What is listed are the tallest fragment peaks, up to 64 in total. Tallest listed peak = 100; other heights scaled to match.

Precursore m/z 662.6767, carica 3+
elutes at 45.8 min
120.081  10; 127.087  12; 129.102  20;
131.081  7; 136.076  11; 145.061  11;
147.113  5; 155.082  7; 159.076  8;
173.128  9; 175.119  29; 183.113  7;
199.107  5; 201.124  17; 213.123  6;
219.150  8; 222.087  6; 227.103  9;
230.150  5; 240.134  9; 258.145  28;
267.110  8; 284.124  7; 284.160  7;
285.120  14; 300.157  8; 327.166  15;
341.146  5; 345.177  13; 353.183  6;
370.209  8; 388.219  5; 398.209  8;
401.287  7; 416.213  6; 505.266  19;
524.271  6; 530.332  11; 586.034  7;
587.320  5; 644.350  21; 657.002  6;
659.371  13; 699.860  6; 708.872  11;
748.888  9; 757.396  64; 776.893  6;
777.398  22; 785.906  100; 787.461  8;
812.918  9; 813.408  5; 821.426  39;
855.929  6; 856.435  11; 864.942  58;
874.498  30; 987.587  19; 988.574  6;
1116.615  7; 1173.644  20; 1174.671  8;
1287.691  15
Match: SGLSAGPENGELSKEELIR (confidence 99%)
Elemental formula: C83H140N24O32
Precursor error: +0.9 ppm
Explained intensity: 80%
Bond coverage: 16 of 18
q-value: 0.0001
Neutral mass: 1985.008 Da
Order taken from the database: S1-G2
Ion assignments:
120.081  10 unknown; 127.087  12 GP-CO internal; 129.102  20 unknown;
131.081  7 SA-CO internal; 136.076  11 unknown; 145.061  11 b2;
147.113  5 unknown; 155.082  7 GP internal; 159.076  8 SA internal;
173.128  9 LS-CO internal; 175.119  29 y1; 183.113  7 LS-H2O internal;
199.107  5 PE-CO internal; 201.124  17 LS internal; 213.123  6 unknown;
219.150  8 unknown; 222.087  6 unknown; 227.103  9 PE internal;
230.150  5 a3; 240.134  9 b3-H2O; 258.145  28 b3;
267.110  8 unknown; 284.124  7 GPE internal; 284.160  7 unknown;
285.120  14 unknown; 300.157  8 GEL internal; 327.166  15 b4-H2O;
341.146  5 PEN internal; 345.177  13 b4; 353.183  6 unknown;
370.209  8 unknown; 388.219  5 a5; 398.209  8 unknown;
401.287  7 y3; 416.213  6 b5; 505.266  19 unknown;
524.271  6 unknown; 530.332  11 y4; 586.034  7 unknown;
587.320  5 unknown; 644.350  21 y11++; 657.002  6 prec-NH3+++;
659.371  13 y5; 699.860  6 y12-H2O++; 708.872  11 y12++;
748.888  9 y13-NH3++; 757.396  64 y13++; 776.893  6 unknown;
777.398  22 y14-NH3++; 785.906  100 y14++; 787.461  8 y6;
812.918  9 y15-NH3++; 813.408  5 unknown; 821.426  39 y15++;
855.929  6 y16-H2O++; 856.435  11 y16-NH3++; 864.942  58 y16++;
874.498  30 y7; 987.587  19 y8; 988.574  6 unknown;
1116.615  7 y9; 1173.644  20 y10; 1174.671  8 unknown;
1287.691  15 y11

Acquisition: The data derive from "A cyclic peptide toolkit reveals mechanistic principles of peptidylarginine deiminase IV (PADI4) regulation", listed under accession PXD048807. Sample: Mus musculus. The sample: strain: E14 mouse embryonic stem cells; material: cell lysate; genotype: stable expression of human PADI4; extract: cyclic peptide pull-down. Digestion: trypsin. Spectra were recorded on Q Exactive using HCD fragmentation.